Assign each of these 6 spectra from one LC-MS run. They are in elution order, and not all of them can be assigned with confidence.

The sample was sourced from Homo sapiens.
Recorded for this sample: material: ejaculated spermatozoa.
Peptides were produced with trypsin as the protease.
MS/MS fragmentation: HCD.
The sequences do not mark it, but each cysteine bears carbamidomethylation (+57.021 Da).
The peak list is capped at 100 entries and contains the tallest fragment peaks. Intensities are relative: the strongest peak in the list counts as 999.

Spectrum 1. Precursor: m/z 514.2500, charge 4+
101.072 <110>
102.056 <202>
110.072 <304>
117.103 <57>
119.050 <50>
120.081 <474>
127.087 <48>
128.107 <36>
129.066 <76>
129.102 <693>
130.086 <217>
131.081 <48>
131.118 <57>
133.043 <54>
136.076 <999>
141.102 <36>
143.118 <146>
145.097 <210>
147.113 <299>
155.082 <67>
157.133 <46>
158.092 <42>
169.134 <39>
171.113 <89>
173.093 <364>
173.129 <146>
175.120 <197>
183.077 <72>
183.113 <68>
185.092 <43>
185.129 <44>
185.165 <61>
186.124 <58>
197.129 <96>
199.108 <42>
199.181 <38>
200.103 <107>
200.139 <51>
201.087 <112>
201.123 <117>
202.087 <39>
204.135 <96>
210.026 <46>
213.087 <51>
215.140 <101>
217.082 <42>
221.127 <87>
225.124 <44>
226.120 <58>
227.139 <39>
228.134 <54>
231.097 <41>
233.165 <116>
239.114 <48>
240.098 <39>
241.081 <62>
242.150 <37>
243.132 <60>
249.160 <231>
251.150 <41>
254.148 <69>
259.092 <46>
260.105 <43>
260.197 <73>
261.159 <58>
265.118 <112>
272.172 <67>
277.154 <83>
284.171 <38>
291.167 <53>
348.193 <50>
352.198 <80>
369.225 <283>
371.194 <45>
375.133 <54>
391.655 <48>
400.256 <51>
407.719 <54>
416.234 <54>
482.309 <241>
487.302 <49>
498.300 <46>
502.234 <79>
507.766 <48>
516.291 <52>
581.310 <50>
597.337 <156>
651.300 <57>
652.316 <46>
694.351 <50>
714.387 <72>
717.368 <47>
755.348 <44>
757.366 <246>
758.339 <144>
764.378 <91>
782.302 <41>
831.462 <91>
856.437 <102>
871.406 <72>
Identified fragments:
147.113 → y1 +K
260.197 → y2 +L
498.300 → y4 +TH
714.387 → y6 +TD
507.766 → y9^2+ +GDK
581.310 → y10^2+ +F
277.154 → b2 +YL
348.193 → b3 +A
129.102 → y1-H2O
130.086 → y1-NH3
249.160 → a2
352.198 → int THL
102.056 → E immonium
110.072 → H immonium
120.081 → F immonium
136.076 → Y immonium
Proposed peptide: YLAEEEGTFGDKTDTHLK
Confidence: 90%
Monoisotopic mass: 2052.9640 Da | Bonds covered: 8 of 17

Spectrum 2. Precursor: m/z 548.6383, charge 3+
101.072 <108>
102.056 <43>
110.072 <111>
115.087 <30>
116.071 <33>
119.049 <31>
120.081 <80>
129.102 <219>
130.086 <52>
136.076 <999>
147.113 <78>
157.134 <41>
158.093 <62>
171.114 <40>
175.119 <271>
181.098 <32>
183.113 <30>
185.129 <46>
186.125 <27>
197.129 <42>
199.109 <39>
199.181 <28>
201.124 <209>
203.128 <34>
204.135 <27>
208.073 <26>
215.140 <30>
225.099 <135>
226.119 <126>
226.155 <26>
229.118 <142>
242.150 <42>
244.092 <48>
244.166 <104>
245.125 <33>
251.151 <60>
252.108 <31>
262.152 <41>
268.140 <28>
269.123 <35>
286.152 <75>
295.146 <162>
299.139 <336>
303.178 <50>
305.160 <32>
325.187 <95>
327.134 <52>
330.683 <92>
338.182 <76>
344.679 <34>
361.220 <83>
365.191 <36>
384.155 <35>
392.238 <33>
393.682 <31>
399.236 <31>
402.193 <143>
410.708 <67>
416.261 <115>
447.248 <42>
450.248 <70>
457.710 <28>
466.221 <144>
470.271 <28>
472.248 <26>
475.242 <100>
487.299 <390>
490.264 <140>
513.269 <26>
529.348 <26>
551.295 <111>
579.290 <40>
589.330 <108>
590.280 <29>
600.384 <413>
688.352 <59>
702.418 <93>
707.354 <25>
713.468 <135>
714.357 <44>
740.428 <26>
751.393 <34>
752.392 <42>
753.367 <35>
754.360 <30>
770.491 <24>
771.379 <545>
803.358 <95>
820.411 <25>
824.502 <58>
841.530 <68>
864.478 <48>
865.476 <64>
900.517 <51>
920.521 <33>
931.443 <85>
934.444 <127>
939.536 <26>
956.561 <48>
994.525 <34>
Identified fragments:
175.119 → y1 +R
303.178 → y2 +Q
416.261 → y3 +L
487.299 → y4 +A
600.384 → y5 +L
713.468 → y6 +L
841.530 → y7 +Q
956.561 → y8 +D
225.099 → b2 +SH
338.182 → b3 +L
475.242 → b4 +H
295.146 → b5^2+ +N
688.352 → b6 +V
344.679 → b6^2+
402.193 → b7^2+ +D
931.443 → b8 +Q
466.221 → b8^2+
158.093 → y1-NH3
286.152 → y2-NH3
399.236 → y3-NH3
470.271 → y4-NH3
824.502 → y7-NH3
939.536 → y8-NH3
229.118 → b4-H2O^2+
393.682 → b7-NH3^2+
457.710 → b8-NH3^2+
447.248 → a4
365.191 → int LHN
101.072 → Q immonium
110.072 → H immonium
Proposed peptide: SHLHNVDQLLALQR
Confidence: 99%
Monoisotopic mass: 1642.8903 Da | Bonds covered: 12 of 13

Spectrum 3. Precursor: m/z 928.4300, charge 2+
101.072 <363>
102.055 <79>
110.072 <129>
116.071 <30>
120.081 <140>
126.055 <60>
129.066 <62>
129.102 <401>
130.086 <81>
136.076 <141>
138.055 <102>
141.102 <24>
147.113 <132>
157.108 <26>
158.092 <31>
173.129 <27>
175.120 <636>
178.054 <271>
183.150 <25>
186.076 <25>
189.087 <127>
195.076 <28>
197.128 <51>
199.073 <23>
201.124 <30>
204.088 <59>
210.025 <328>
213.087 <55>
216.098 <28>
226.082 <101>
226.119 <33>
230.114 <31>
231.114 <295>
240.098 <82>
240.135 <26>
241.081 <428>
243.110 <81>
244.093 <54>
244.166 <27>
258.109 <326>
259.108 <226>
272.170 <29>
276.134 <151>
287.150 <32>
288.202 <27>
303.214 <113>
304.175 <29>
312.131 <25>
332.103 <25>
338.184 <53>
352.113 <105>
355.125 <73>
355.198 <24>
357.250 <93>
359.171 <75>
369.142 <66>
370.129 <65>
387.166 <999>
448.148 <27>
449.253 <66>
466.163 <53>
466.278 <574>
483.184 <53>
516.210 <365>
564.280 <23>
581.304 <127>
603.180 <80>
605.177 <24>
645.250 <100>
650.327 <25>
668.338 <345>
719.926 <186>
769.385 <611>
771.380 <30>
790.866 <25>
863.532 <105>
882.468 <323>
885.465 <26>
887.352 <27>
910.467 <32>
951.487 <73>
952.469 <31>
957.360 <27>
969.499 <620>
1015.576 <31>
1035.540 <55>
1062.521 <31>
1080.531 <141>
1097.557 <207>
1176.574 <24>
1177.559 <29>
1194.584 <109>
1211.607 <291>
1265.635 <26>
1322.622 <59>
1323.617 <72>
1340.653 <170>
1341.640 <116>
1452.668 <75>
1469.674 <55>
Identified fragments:
175.120 → y1 +R
303.214 → y2 +K
466.278 → y3 +Y
581.304 → y4 +D
668.338 → y5 +S
769.385 → y6 +T
882.468 → y7 +L
969.499 → y8 +S
1097.557 → y9 +Q
1211.607 → y10 +N
1340.653 → y11 +E
1469.674 → y12 +E
259.108 → b2 +[Gln->pyro-Glu]-QF
387.166 → b3 +Q
516.210 → b4 +E
645.250 → b5 +E
887.352 → b7 +NQ
157.108 → y1-H2O
158.092 → y1-NH3
449.253 → y3-NH3
564.280 → y4-NH3
650.327 → y5-H2O
951.487 → y8-H2O
952.469 → y8-NH3
1080.531 → y9-NH3
1194.584 → y10-NH3
1322.622 → y11-H2O
1323.617 → y11-NH3
1452.668 → y12-NH3
790.866 → y13-NH3^2+
957.360 → b8-NH3
231.114 → a2
359.171 → a3
173.129 → int SL-CO
189.087 → int TS
201.124 → int SL
216.098 → int QS
226.082 → int EN-H2O
230.114 → int QE-CO
240.098 → int QE-H2O
243.110 → int NQ
244.093 → int EN
258.109 → int QE
276.134 → int FQ
101.072 → Q immonium
102.055 → E immonium
120.081 → F immonium
136.076 → Y immonium
Proposed peptide: [Gln->pyro-Glu]-QFQEENQSLTSDYKR
Confidence: 99%
Monoisotopic mass: 1854.8384 Da | Bonds covered: 13 of 14

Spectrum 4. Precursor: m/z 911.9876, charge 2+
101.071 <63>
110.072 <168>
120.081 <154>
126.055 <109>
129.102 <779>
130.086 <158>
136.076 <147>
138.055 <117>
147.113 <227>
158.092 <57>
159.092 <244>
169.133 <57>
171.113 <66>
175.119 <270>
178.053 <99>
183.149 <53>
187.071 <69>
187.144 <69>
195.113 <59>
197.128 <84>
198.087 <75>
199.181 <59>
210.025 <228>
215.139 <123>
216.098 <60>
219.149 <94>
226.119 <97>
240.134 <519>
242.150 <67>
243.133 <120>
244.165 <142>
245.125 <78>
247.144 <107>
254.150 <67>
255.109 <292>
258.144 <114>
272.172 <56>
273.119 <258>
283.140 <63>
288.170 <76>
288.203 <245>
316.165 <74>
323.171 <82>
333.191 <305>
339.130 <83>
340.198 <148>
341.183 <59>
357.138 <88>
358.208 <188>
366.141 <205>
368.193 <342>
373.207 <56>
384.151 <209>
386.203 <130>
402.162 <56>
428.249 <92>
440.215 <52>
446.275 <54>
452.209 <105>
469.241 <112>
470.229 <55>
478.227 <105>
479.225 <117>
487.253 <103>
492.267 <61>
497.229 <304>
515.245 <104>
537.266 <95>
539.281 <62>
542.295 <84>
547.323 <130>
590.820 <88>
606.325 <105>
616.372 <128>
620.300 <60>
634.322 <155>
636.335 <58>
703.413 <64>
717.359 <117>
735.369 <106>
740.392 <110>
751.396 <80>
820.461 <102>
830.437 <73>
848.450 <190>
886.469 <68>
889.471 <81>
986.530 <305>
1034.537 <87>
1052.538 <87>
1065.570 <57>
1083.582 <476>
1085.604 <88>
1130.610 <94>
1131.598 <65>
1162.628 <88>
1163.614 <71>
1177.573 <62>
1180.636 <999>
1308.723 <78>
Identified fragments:
147.113 → y1 +K
333.191 → y2 +W
446.275 → y3 +L
547.323 → y4 +T
703.413 → y6 +GV
889.471 → y8 +GE
986.530 → y9 +P
1083.582 → y10 +P
542.295 → y10^2+
1180.636 → y11 +P
590.820 → y11^2+
1308.723 → y12 +K
273.119 → b4
386.203 → b5 +L
515.245 → b6 +E
740.392 → b8 +KP
1177.573 → b13
129.102 → y1-H2O
130.086 → y1-NH3
316.165 → y2-NH3
1065.570 → y10-H2O
1162.628 → y11-H2O
1163.614 → y11-NH3
255.109 → b4-H2O
368.193 → b5-H2O
497.229 → b6-H2O
487.253 → b11-H2O^2+
245.125 → a4
358.208 → a5
198.087 → int GGT-H2O
216.098 → int GGT
240.134 → int GVT-H2O
258.144 → int GVT
440.215 → int PGEGV
478.227 → int PPPGE
537.266 → int PPGEGV
159.092 → W immonium
Proposed peptide: GGGTLEKPPPGEGVTLWK
Confidence: 99%
Monoisotopic mass: 1821.9625 Da | Bonds covered: 13 of 17

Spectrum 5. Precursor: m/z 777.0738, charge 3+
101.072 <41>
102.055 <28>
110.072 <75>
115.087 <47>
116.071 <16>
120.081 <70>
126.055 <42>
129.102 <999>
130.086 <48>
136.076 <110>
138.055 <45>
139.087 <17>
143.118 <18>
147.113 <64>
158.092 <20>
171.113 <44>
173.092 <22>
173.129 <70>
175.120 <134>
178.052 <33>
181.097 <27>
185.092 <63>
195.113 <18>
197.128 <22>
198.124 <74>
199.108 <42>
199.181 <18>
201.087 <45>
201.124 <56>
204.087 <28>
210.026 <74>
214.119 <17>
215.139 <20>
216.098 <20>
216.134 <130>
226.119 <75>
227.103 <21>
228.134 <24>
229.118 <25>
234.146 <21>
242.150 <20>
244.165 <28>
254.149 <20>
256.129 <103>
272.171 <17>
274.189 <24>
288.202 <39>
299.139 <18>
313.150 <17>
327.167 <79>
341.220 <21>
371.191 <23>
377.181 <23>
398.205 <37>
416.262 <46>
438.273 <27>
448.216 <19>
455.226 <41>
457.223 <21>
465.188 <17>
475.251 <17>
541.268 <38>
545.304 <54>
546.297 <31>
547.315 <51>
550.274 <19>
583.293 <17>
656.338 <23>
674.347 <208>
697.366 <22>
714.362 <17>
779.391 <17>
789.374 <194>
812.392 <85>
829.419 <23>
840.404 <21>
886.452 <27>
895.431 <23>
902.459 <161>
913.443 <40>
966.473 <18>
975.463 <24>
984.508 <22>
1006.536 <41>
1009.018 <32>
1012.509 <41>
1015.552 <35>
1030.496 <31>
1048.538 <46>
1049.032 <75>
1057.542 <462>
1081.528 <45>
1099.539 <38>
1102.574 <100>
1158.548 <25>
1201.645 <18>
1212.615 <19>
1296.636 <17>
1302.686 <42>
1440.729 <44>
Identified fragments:
175.120 → y1 +R
288.202 → y2 +L
416.262 → y3 +Q
545.304 → y4 +E
674.347 → y5 +E
789.374 → y6 +D
902.459 → y7 +I
1015.552 → y8 +I
1102.574 → y9 +S
1201.645 → y10 +V
1302.686 → y11 +T
1009.018 → y17^2+
1057.542 → y18^2+ +P
216.134 → b2 +SK
158.092 → y1-NH3
656.338 → y5-H2O
1048.538 → y18-H2O^2+
1049.032 → y18-NH3^2+
198.124 → b2-H2O
199.108 → b2-NH3
256.129 → b5-NH3^2+
1012.509 → b18-H2O^2+
313.150 → int PSQ
371.191 → int EQL
697.366 → int PSQIRD
101.072 → Q immonium
102.055 → E immonium
Proposed peptide: SKPSQIRDN[Deamidated]TVSIIDEEQLR
Confidence: 60%
Could also be: SKPSQ[Deamidated]IRDNTVSIIDEEQLR (35%)

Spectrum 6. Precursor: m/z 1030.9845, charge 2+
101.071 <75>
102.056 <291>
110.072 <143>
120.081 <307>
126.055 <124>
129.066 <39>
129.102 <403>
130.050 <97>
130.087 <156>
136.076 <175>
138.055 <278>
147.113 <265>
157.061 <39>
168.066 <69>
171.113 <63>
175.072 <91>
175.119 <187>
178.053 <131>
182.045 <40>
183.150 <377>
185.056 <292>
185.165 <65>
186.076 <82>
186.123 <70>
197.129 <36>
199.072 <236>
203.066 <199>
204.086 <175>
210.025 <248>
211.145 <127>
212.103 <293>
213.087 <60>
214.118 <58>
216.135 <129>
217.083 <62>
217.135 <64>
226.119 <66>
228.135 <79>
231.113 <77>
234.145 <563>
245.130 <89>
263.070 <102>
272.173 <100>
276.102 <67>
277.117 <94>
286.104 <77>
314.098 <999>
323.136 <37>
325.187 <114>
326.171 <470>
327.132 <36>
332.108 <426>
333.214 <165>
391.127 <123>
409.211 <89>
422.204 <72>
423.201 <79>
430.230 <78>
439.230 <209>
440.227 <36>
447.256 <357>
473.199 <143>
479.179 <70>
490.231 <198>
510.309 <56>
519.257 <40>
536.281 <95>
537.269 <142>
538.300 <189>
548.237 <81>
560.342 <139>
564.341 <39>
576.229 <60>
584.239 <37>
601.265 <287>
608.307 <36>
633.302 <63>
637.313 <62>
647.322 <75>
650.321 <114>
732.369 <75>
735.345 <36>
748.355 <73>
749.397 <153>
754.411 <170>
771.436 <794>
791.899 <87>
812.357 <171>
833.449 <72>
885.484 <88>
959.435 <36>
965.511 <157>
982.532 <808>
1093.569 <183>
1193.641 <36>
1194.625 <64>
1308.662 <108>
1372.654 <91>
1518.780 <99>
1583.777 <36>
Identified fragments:
147.113 → y1 +K
234.145 → y2 +S
333.214 → y3 +V
447.256 → y4 +N
560.342 → y5 +L
771.436 → y7 +PN
885.484 → y8 +N
982.532 → y9 +P
1372.654 → y12 +DM[Oxidation]Q
791.899 → y14^2+ +PI
203.066 → b2 +DS
332.108 → b3 +E
479.179 → b4 +F
576.229 → b5 +P
129.102 → y1-H2O
130.087 → y1-NH3
216.135 → y2-H2O
430.230 → y4-NH3
754.411 → y7-NH3
965.511 → y9-NH3
1093.569 → y10-NH3
1308.662 → y12-CH4SO
185.056 → b2-H2O
314.098 → b3-H2O
175.072 → a2
548.237 → a5
183.150 → int PI-CO
186.123 → int NV-CO
199.072 → int SE-H2O
211.145 → int PI
212.103 → int PN
214.118 → int NV
217.083 → int SE
217.135 → int FP-CO
226.119 → int QP
228.135 → int NL
245.130 → int FP
263.070 → int DM[Oxidation]
276.102 → int M[Oxidation]Q
277.117 → int EF
325.187 → int PNL
326.171 → int PID
391.127 → int DM[Oxidation]Q
423.201 → int PNPN
439.230 → int NPNL
536.281 → int PNPNL
538.300 → int PNLNV
601.265 → int PIDM[Oxidation]Q
101.071 → Q immonium
102.056 → E immonium
120.081 → F immonium
Proposed peptide: DSEFPIDM[Oxidation]QPNPNLNVSK
Confidence: 99%
Monoisotopic mass: 2059.9521 Da | Bonds covered: 13 of 17